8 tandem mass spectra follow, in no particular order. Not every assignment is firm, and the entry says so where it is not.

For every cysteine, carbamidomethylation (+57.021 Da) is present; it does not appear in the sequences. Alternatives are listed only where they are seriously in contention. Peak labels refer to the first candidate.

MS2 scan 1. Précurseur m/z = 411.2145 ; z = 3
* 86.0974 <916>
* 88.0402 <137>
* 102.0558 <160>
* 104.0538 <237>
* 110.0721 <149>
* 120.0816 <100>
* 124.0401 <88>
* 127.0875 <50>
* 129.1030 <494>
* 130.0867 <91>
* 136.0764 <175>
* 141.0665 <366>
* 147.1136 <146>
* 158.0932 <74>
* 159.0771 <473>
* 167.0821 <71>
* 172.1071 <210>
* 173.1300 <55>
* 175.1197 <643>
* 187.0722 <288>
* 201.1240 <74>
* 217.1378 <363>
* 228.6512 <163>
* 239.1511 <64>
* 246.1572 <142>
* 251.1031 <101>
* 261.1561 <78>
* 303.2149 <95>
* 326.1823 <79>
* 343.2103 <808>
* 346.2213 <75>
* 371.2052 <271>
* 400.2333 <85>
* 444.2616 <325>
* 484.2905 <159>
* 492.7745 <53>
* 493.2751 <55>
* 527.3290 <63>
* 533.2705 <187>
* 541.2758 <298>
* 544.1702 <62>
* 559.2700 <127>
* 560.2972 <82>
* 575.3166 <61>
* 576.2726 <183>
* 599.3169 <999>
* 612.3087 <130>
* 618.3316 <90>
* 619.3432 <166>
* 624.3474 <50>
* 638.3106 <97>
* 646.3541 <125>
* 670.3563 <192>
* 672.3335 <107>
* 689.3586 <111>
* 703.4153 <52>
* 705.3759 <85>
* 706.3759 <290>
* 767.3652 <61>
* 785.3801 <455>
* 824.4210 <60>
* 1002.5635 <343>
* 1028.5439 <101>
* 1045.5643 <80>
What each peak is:
mz,ion
175.1197,y1 +R
246.1572,y2 +A
343.2103,y3 +P
172.1071,y3++
444.2616,y4 +T
371.2052,b3 +VRD
484.2905,b4 +I
599.3169,b5 +D
670.3563,b6 +A
785.3801,b7 +D
158.0932,y1-NH3
326.1823,y3-NH3
541.2758,y5-H2O
612.3087,y6-H2O
239.1511,b2-NH3
767.3652,b7-H2O
159.0771,int(DA-CO)
187.0722,int(DA)
86.0974,imm L/I
88.0402,imm D
Candidates:
1. VRDIDADTPAR as its M+3 isotope - 0.90
Calculated mass: 1227.6208 Da; Explained intensity: 53%

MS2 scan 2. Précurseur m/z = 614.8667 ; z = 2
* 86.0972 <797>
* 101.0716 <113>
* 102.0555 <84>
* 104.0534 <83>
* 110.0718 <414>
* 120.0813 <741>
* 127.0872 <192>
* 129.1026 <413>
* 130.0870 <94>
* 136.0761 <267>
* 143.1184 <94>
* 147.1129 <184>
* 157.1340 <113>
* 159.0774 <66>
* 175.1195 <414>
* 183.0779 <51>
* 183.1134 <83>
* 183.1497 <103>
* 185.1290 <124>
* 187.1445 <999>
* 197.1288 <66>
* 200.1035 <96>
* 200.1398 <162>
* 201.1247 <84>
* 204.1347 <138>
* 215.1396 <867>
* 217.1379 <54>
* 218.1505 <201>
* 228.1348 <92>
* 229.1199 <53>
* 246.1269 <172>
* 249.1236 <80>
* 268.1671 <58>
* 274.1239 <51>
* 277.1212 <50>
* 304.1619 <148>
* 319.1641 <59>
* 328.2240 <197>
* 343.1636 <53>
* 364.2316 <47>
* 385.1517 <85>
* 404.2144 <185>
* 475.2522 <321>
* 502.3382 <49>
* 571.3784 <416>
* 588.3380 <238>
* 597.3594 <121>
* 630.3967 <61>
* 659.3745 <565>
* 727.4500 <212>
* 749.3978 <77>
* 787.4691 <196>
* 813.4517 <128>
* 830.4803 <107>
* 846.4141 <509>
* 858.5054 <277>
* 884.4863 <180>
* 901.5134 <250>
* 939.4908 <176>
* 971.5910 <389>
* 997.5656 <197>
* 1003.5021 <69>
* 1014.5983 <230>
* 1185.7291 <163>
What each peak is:
mz,ion
147.1129,y1 +K
218.1505,y2 +A
404.2144,y4 +GE
475.2522,y5 +A
588.3380,y6 +I
659.3745,y7 +A
830.4803,y8 +K[Carbamyl]
901.5134,y9 +A
1014.5983,y10 +L
215.1396,b2 +TL
328.2240,b3 +L
129.1026,y1-H2O
130.0870,y1-NH3
200.1398,y2-H2O
201.1247,y2-NH3
813.4517,y8-NH3
884.4863,y9-NH3
997.5656,y10-NH3
197.1288,b2-H2O
187.1445,a2
157.1340,int(LA-CO)
185.1290,int(LA)
86.0972,imm L/I
102.0555,imm E
Candidates:
1. TLLAK[Carbamyl]AIAGEAK - 0.90
Calculated mass: 1227.7187 Da; Error: +0.1 ppm; Explained intensity: 51%; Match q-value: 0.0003

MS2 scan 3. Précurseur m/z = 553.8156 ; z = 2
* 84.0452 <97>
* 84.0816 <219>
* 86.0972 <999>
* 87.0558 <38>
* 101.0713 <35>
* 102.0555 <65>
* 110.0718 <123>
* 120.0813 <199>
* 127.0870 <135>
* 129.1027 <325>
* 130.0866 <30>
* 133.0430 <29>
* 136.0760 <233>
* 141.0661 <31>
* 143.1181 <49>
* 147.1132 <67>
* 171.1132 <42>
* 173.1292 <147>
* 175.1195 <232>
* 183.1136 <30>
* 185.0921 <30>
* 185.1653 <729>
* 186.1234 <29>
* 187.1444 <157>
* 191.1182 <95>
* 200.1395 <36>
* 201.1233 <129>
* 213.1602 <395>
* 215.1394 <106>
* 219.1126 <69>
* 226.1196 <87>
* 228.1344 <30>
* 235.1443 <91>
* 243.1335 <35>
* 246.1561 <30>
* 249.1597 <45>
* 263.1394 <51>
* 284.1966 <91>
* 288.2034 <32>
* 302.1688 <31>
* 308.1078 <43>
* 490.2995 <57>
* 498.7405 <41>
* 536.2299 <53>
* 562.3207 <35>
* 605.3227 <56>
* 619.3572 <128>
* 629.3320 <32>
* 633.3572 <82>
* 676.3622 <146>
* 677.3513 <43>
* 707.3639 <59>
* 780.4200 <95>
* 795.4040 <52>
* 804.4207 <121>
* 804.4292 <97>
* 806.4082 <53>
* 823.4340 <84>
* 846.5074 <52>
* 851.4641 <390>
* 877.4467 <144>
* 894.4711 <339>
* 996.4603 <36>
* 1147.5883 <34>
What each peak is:
mz,ion
147.1132,y1 +K
490.2995,y4 +AK[Carbamyl]T
605.3227,y5 +D
676.3622,y6 +A
823.4340,y7 +F
894.4711,y8 +A
213.1602,b2 +LV
284.1966,b3 +A
129.1027,y1-H2O
130.0866,y1-NH3
806.4082,y7-NH3
877.4467,y8-NH3
185.1653,a2
143.1181,int(VA-CO)
171.1132,int(VA)
191.1182,int(AF-CO)
219.1126,int(AF)
84.0816,imm K-NH3
86.0972,imm L/I
120.0813,imm F
Candidates:
1. LVAFADAK[Carbamyl]TK - 0.90
Calculated mass: 1105.6132 Da; Error: +3.1 ppm; Explained intensity: 54%; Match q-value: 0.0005

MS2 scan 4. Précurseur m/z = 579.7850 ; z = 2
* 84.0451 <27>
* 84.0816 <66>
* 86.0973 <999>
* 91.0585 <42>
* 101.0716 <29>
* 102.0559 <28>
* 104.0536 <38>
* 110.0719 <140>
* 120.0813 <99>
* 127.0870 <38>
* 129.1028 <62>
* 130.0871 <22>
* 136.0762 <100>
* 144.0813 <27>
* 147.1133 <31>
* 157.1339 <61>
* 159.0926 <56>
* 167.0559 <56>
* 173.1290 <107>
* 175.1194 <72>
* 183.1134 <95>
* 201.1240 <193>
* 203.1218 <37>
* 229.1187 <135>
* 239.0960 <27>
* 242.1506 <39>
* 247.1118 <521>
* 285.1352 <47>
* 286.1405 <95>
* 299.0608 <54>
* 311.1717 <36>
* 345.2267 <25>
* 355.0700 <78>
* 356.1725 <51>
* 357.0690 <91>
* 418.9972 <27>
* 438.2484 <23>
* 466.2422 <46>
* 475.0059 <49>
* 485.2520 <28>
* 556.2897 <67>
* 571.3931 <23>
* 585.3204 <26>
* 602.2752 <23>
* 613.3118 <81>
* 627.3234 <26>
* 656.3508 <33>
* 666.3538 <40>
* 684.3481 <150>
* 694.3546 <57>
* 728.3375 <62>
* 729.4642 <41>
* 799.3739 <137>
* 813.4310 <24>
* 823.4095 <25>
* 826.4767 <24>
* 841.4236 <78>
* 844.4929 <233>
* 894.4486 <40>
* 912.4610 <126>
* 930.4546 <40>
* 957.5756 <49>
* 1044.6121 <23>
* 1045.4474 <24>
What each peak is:
mz,ion
247.1118,y2 +PM
602.2752,y5 +HFA
930.4546,y9
229.1187,b2 +LD
286.1405,b3 +G
694.3546,b7
841.4236,b8 +F
912.4610,b9 +A
823.4095,b8-H2O
894.4486,b9-H2O
201.1240,a2
813.4310,a8
285.1352,int(HF)
356.1725,int(HFA)
485.2520,int(SLHF)
86.0973,imm L/I
104.0536,imm M
110.0719,imm H
120.0813,imm F
Candidates:
1. LDGASLHFAPM - 0.99
Calculated mass: 1157.5539 Da; Error: +1.3 ppm; Explained intensity: 53%; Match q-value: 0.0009

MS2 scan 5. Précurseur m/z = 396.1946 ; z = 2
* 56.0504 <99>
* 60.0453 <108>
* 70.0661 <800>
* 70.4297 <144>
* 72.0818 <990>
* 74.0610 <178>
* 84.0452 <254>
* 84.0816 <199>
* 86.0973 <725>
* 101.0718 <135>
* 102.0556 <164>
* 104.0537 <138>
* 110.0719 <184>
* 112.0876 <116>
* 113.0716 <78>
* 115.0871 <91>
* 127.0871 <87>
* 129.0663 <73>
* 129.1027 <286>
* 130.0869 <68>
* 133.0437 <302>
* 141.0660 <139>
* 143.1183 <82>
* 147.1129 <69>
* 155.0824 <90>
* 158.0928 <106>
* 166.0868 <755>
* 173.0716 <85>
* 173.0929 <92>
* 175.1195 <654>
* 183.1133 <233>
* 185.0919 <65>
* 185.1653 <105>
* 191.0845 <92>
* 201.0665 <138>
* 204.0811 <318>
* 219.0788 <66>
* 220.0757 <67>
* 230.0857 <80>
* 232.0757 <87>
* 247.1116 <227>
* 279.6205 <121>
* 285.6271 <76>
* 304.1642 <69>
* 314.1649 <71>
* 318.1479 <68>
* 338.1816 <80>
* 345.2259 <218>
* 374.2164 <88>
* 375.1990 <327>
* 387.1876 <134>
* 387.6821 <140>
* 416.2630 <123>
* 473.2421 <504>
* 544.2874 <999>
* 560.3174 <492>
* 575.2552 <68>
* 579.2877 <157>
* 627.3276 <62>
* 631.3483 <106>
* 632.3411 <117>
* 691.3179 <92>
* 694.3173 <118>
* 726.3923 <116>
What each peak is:
mz,ion
175.1195,y1 +R
473.2421,y4 +PSN
544.2874,y5 +A
691.3179,y6 +M[Oxidation]
247.1116,b2 +VM[Oxidation]
318.1479,b3 +A
158.0928,y1-NH3
183.1133,b2-CH4SO
387.1876,parent-NH3++
60.0453,imm S
70.0661,imm P
72.0818,imm V
104.0537,imm M
112.0876,imm R-NH3
Candidates:
1. VM[Oxidation]APSNR as its M+1 isotope - 0.90
Calculated mass: 789.3803 Da; Explained intensity: 39%

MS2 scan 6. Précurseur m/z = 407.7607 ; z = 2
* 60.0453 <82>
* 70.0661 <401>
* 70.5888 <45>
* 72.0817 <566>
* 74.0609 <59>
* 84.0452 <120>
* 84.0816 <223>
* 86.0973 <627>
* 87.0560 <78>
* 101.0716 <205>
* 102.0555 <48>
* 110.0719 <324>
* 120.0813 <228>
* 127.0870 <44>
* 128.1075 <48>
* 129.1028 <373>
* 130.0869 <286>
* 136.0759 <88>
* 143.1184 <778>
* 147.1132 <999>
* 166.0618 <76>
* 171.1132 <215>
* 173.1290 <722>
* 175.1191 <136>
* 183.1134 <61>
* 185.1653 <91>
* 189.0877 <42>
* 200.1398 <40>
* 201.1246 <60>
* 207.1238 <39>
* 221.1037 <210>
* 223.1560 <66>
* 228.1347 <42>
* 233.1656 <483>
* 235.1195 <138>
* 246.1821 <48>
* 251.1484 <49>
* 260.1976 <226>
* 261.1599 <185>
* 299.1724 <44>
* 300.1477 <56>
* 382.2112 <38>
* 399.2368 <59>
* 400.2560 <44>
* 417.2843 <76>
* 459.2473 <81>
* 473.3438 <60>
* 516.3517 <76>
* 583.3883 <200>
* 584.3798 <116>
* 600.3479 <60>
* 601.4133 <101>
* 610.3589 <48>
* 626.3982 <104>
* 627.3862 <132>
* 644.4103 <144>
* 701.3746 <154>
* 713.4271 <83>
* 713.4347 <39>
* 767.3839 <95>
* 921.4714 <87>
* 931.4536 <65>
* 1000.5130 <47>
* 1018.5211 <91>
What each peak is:
mz,ion
147.1132,y1 +K
246.1821,y2 +V
417.2843,y3 +K[Carbamyl]
516.3517,y4 +V
644.4103,y5 +Q
171.1132,b2 +AV
299.1724,b3 +Q
129.1028,y1-H2O
130.0869,y1-NH3
400.2560,y3-NH3
627.3862,y5-NH3
143.1184,a2
399.2368,int(QVK[Carbamyl])
72.0817,imm V
84.0452,imm Q-NH3
84.0816,imm K-NH3
101.0716,imm Q
Candidates:
1. AVQVK[Carbamyl]VK - 0.90
Calculated mass: 813.5072 Da; Error: -0.5 ppm; Explained intensity: 41%; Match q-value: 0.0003

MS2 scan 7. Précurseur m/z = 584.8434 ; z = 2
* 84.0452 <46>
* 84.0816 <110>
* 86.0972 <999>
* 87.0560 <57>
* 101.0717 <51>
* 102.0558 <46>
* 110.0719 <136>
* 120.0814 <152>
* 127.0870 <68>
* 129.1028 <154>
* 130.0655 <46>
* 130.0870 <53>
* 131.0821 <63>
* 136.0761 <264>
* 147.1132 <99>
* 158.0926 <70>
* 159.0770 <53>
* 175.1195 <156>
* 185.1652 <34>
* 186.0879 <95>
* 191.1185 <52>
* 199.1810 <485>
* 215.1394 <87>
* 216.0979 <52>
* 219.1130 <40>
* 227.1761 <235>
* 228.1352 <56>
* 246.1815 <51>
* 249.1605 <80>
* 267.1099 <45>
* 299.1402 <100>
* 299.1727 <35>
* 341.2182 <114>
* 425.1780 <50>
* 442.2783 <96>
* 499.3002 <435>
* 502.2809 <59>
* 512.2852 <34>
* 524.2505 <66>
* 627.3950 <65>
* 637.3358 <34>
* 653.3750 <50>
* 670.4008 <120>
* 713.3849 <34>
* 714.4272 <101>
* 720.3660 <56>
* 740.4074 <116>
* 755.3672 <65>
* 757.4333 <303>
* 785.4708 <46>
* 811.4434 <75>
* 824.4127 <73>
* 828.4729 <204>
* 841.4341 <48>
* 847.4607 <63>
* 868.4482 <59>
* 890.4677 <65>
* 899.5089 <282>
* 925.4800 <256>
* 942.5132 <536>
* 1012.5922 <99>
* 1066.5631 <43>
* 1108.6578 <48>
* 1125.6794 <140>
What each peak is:
mz,ion
175.1195,y1 +R
442.2783,y4 +PAV
499.3002,y5 +G
757.4333,y7 +SK[Carbamyl]
828.4729,y8 +A
942.5132,y9 +N
227.1761,b2 +IL
341.2182,b3 +N
158.0926,y1-NH3
653.3750,y6-NH3
740.4074,y7-NH3
811.4434,y8-NH3
925.4800,y9-NH3
199.1810,a2
131.0821,int(AS-CO)
159.0770,int(AS)
186.0879,int(NA)
228.1352,int(LN)
299.1727,int(LNA)
86.0972,imm L/I
87.0560,imm N
Candidates:
1. ILNASK[Carbamyl]GPAVR - 0.90
Calculated mass: 1167.6724 Da; Error: -0.1 ppm; Explained intensity: 57%; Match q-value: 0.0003

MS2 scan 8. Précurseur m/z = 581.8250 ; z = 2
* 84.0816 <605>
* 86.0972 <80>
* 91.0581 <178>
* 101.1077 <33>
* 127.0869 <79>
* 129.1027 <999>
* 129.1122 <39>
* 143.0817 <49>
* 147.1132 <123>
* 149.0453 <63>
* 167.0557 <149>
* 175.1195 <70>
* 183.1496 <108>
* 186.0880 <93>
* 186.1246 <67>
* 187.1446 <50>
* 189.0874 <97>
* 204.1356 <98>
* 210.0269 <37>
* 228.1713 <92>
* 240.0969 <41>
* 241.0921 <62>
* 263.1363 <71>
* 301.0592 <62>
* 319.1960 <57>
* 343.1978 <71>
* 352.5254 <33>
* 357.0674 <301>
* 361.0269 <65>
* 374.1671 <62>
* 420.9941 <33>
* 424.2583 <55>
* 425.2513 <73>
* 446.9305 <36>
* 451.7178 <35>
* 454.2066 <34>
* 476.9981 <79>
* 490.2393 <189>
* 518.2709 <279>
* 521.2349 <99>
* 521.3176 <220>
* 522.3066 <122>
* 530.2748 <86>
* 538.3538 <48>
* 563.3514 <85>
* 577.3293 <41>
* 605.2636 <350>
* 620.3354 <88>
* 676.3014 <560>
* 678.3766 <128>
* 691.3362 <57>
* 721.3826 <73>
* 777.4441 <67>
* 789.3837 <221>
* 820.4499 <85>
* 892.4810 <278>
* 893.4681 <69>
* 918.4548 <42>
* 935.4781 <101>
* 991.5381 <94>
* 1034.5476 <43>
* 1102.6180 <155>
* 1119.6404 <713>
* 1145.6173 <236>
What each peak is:
mz,ion
147.1132,y1 +K
204.1356,y2 +G
620.3354,y6
721.3826,y7 +T
820.4499,y8 +V
935.4781,y9 +D
1034.5476,y10 +V
228.1713,b2 +KV
343.1978,b3 +D
129.1027,y1-H2O
186.1246,y2-H2O
918.4548,y9-NH3
424.2583,b4-H2O
101.1077,a1
84.0816,imm K-NH3
Candidates:
1. KVDVTGTSK[Carbamyl]GK - 0.40
2. another sequence or form - 0.60

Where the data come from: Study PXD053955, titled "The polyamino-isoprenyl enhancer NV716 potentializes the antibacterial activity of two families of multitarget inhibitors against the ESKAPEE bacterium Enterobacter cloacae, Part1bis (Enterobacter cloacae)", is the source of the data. Species of origin: Enterobacter cloacae. enzyme=trypsin. Instrument: Q Exactive Plus. These are deconvoluted peaks, so an ion of higher charge, the precursor included, can appear at its 1+ m/z.